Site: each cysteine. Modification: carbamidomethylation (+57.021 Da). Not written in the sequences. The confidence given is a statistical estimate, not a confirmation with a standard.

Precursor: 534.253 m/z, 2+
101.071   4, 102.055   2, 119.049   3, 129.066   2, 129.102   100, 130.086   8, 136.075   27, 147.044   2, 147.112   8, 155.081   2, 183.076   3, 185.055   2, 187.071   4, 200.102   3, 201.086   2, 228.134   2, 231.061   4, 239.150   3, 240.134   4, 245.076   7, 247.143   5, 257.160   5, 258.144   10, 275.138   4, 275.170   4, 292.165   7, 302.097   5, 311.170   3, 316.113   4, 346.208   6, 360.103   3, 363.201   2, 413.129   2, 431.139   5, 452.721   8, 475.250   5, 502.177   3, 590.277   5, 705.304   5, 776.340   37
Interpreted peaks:
m/z 101.071: Imm-Q
m/z 102.055: Imm-E
m/z 129.102: y1-H2O
m/z 130.086: y1-NH3
m/z 136.075: Imm-Y
m/z 147.112: y1
m/z 183.076: internal EA-H2O
m/z 187.071: internal AD
m/z 200.102: internal AQ
m/z 201.086: internal EA
m/z 231.061: internal DD
m/z 245.076: internal DE
m/z 257.160: y2-H2O
m/z 258.144: y2-NH3
m/z 275.138: b2-NH3
m/z 275.170: y2
m/z 292.165: b2
m/z 302.097: internal ADD
m/z 316.113: internal DEA
m/z 346.208: y3
m/z 360.103: internal DDE
m/z 363.201: b3
m/z 431.139: internal ADDE
m/z 452.721: y8²⁺
m/z 475.250: y4
m/z 590.277: y5
m/z 705.304: y6
m/z 776.340: y7
Likeliest peptide: YKADDEAQK (prob. 99%)
Mods: none; Molecular formula: C45H70N12O18; Monoisotopic mass: 1066.4931 Da; Backbone bonds with an ion: 8 of 8; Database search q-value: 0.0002

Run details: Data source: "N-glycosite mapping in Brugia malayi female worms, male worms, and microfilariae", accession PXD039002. The material is from Brugia malayi. The sample: material: microfilariae; time: microfilariae; treatment: PNGase F deglycosylation in 18O water; extract: total tryptic peptides (no enrichment). The peptides come from proteins digested with trypsin. Which instrument and fragmentation? Q Exactive and HCD.